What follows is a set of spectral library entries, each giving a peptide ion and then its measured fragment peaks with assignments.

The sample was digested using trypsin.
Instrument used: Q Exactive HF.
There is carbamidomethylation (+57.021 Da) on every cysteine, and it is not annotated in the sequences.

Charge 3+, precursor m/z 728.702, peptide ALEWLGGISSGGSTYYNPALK
101.071 95
102.055 89 imm E
104.053 54
110.072 79
119.049 59
120.081 387
129.066 41
129.102 168 y1-H2O
130.065 45
130.087 75 y1-NH3
136.076 999 imm Y
143.118 51 int LG-CO
147.113 126 y1
157.061 44
157.134 355 a2
159.092 151 imm W
169.097 79 int PA
171.113 50 int LG
173.129 43 int IS-CO
175.119 60
185.129 381 b2
186.087 51
200.141 48
201.124 54 int IS
202.082 39 int SGG
212.103 63 int NP
228.134 118 int LGG
237.123 52
244.093 43
244.165 38
249.160 122
258.144 41 int GIS
260.197 58 y2
272.176 51
277.155 50
282.180 60 int PAL
283.143 69 int NPA
288.134 48 int EW-CO
293.112 38
298.120 41 int EW-H2O
303.177 74
313.224 42 y3-H2O
314.172 141 b3
315.170 55 int GGIS
316.129 66 int EW
321.178 77
428.289 285 y4
432.223 41
436.204 67
472.259 49 a4
500.248 105 b4
542.334 92 y5
613.334 45 b5
679.287 101
705.395 210 y6
750.325 239
863.411 144
868.459 138 y7
931.456 60
969.505 72 y8
999.484 127
1026.485 111
1044.550 51
1139.589 43
ID confidence: high

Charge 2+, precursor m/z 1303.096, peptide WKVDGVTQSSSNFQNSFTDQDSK
129.102 787 y1-H2O
130.086 106 y1-NH3
147.113 160 y1
159.092 388 imm W
170.060 341
216.135 99 y2-H2O
234.145 753 y2
244.092 98 int DQ
256.166 240
270.160 182
272.124 184 int VDG
298.155 999 b2-NH3
315.181 576 b2
343.197 184 int KVD
349.173 382 y3
362.127 118
362.161 142
371.195 222 int VDGV
414.250 607 b3
459.219 242 y4-H2O
460.209 261 y4-NH3
477.231 530 y4
499.286 121
527.283 130
529.276 529 b4
569.267 95 b5-NH3
586.298 91 b5
592.257 433 y5
657.374 120 a6
668.341 208 b6-NH3
685.367 441 b6
693.304 616 y6
738.019 107
769.401 151 b7-NH3
786.409 123 b7
803.437 103
835.110 115
840.369 366 y7
897.449 98 b8-NH3
914.469 233 b8
927.403 435 y8
1001.501 127 b9
1024.419 106 y9-NH3
1041.453 349 y9
1152.478 147 y10-NH3
1169.501 134 y10
1285.584 95
1286.069 94
1294.070 115 parent-H2O(2+)
1294.594 350 parent-NH3(2+)
1295.078 341
1316.568 138 y11
1317.555 150
1430.610 110 y12
1517.634 122 y13
1564.716 130 b14
1604.654 163 y14
1678.764 123 b15
1691.716 247 y15
1802.712 98 y16-NH3
1878.954 125
1920.823 258 y17
2076.838 155
2128.909 97
ID confidence: high

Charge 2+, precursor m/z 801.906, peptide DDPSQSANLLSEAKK
101.072 225 imm Q
110.072 60
115.087 61
120.081 73
129.103 853 y1-H2O
130.087 303 y1-NH3
139.087 61
147.113 405 y1
157.098 208 int PS-CO
167.082 87 int PS-H2O
172.072 59
184.108 72
185.092 360 int PS
200.139 190 int AK
202.117 84
203.067 87 a2
216.098 95 int SQ
218.150 101
226.119 80
231.062 125 b2
233.128 113
244.129 90
258.144 66
263.069 69
275.207 108 y2
276.048 58
295.140 320 int PSQ-H2O
301.186 89
313.151 295 int PSQ
328.113 123 b3
346.246 187 y3
359.157 97
397.132 94 b4-H2O
400.184 126 int PSQS
475.288 69 y4
497.229 62
515.286 58
525.193 70 b5-H2O
540.302 57
547.306 64
562.322 318 y5
585.263 60 int PSQSAN
585.826 94 y11-H2O(2+)
586.326 157 y11-NH3(2+)
586.816 85
638.350 125 y12(2+)
675.404 262 y6
677.868 112 y13-H2O(2+)
678.367 238 y13-NH3(2+)
686.875 999 y13(2+)
784.389 60
788.486 94 y7
793.399 68 parent-NH3(2+)
850.432 60
902.528 179 y8
973.575 214 y9
974.565 101
1060.598 538 y10
1079.585 84
1171.625 158 y11-NH3
1188.647 179 y11
1245.632 70
1275.696 280 y12
1276.677 99
ID confidence: high